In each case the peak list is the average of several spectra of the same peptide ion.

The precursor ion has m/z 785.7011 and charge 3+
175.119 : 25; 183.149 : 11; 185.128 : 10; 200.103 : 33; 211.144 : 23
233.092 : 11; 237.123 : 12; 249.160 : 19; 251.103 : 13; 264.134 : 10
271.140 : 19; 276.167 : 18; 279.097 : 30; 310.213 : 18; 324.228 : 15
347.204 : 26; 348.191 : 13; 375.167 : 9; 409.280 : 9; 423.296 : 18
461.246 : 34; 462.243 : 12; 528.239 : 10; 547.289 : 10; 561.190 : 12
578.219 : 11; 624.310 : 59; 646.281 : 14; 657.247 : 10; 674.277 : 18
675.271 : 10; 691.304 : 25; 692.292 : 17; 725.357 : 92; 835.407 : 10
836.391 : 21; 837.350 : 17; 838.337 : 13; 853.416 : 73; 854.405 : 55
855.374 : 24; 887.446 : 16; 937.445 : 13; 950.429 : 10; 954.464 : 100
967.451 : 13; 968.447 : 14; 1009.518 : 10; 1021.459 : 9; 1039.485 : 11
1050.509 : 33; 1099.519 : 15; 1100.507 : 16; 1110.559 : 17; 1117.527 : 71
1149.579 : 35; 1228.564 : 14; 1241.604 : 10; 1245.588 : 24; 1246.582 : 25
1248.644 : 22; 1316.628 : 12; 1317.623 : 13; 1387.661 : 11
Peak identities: y1 = 175.119, LA internal = 185.128, AQ internal = 200.103, a2 = 251.103, AAQ internal = 271.140, y2 = 276.167, b2 = 279.097, y3 = 347.204, YLA internal = 348.191, y4 = 461.246, y4 iso1 = 462.243, b5-H2O = 561.190, y5 = 624.310, b6-H2O = 674.277, b6-H2O iso1 = 675.271, b6 = 692.292, y6 = 725.357, y7-H2O = 835.407, y7-NH3 = 836.391, b7-H2O = 837.350, y7 = 853.416, y7 iso1 = 854.405, y8-NH3 = 937.445, b8-H2O = 950.429, y8 = 954.464, b9-H2O = 1021.459, y9-H2O = 1099.519, y9-NH3 = 1100.507, y9 = 1117.527, y10-NH3 = 1228.564, y10 = 1245.588, y10 iso1 = 1246.582, y11 = 1316.628, y11 iso1 = 1317.623, y12 = 1387.661
Rank 1: YDAN[Deamidated]NIYLAAQYTQTYNATR (moderate); or YDANN[Deamidated]IYLAAQYTQTYNATR (very weak)
The peaks do not settle the modification site.
Protein: Outer membrane porin C (ompC, P06996)

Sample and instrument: This sample is of Escherichia coli origin. Fragment ions were generated by HCD.